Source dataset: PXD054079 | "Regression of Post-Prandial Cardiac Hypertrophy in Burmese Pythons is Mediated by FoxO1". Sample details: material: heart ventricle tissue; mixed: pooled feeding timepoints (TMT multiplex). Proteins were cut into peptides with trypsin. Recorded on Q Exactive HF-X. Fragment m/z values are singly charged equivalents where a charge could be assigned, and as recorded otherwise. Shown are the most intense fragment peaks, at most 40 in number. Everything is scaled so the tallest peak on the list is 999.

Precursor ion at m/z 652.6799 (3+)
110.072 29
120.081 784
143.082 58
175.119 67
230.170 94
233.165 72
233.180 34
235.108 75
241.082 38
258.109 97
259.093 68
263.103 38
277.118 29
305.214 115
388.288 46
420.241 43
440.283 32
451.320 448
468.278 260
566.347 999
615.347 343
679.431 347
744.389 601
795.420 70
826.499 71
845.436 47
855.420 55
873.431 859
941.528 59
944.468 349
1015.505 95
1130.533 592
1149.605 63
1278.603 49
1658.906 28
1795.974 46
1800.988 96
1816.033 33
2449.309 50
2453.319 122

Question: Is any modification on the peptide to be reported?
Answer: Yes. On the peptide: a TMTpro tag on the N-terminus and a TMTpro tag on K11.

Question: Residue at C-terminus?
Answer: Lysine, written K.

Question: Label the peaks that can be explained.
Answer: 451.320 y1 +K[+304.2071], 566.347 y2 +D, 679.431 y3 +I, 826.499 y4 +F, 941.528 y5 +D, 468.278 b1 +[+304.2071]-Y, 615.347 b2 +F, 744.389 b3 +E, 873.431 b4 +E, 944.468 b5 +A, 1015.505 b6 +A, 1130.533 b7 +D, 855.420 b4-H2O, 440.283 a1, 845.436 a4, 143.082 int. AA, 235.108 int. DF-CO, 241.082 int. EE-H2O, 258.109 int. AAD, 259.093 int. EE, 263.103 int. DF, 277.118 int. FE, 120.081 immonium F, 305.214 whole tag

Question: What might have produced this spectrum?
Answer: {"[+304.2071]-YFEEAADFIDK[+304.2071]": "confident, 99%"}

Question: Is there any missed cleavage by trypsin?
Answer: Zero missed sites.

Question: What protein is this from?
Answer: Dual specificity protein phosphatase (DUSP3, A0A9F2QC40), residues 100 to 110.

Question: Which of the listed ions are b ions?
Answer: b1, b2, b3, b4, b5, b6 and b7.

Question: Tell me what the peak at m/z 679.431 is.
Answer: At m/z 679.431: y3, corresponding to the last 3 residues (IDK), charge 1+.